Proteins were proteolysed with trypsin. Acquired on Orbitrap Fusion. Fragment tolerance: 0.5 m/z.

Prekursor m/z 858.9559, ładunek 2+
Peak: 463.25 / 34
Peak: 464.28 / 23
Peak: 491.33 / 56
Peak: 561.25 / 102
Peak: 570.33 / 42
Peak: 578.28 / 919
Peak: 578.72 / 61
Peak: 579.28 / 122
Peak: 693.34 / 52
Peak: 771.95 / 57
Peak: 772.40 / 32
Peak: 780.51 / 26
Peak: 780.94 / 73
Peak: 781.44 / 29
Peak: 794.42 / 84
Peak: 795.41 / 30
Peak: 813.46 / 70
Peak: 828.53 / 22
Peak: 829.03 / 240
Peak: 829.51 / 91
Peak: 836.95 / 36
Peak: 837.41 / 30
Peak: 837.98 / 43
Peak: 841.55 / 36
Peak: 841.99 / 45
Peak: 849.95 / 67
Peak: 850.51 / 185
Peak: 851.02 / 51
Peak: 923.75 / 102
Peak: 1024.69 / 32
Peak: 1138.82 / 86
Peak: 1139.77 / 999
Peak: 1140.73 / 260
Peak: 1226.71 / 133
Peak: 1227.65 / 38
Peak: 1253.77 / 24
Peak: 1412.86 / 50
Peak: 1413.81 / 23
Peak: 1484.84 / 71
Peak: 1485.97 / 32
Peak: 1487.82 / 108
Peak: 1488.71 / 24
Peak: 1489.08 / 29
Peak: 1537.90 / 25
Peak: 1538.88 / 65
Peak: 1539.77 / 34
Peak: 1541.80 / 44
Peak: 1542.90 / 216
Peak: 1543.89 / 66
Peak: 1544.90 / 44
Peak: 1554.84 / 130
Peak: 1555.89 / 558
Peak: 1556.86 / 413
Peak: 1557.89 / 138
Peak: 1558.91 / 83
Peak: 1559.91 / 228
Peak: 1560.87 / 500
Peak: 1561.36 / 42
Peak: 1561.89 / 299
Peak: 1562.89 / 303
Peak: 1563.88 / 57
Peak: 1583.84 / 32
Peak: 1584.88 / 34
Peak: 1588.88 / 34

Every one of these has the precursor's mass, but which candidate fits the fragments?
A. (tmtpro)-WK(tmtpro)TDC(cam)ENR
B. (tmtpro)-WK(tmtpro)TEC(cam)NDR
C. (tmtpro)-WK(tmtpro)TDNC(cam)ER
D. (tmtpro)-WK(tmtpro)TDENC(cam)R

Candidate C.

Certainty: 99%
Annotated peaks:
1139.77  b4
578.28  y4
1140.73  b4 isotope
1542.90  b7
1226.71  y7
923.75  b2
561.25  y4-17
794.42  y6
1543.89  b7 isotope
491.33  b1
693.34  y5
1227.65  y7 isotope
1024.69  b3
795.41  y6 isotope
1253.77  b5
1413.81  b6
464.28  y3